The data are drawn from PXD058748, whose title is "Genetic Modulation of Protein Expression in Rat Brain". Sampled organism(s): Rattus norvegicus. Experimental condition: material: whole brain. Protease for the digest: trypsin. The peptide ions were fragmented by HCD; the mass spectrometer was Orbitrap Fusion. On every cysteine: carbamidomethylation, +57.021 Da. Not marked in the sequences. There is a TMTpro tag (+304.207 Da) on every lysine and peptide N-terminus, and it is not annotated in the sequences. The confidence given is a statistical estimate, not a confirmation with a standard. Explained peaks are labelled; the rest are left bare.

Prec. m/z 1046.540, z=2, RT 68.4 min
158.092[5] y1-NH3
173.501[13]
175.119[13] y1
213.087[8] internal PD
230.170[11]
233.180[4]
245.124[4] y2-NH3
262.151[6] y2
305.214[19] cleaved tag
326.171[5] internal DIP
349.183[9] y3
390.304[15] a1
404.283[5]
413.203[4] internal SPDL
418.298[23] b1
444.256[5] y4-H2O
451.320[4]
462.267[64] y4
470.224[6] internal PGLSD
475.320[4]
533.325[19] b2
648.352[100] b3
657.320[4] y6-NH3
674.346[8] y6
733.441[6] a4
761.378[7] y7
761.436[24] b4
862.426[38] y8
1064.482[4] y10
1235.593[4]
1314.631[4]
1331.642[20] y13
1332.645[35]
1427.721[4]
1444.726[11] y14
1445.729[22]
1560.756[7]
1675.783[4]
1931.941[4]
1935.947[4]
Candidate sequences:
  IDDIPGLSDTSPDLSSR 99%
Mods: only the fixed ones; Cleavages seen: 12 of 16; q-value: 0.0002; Order not fixed by the main ion series: P5-L7, S8-D9, P12-D13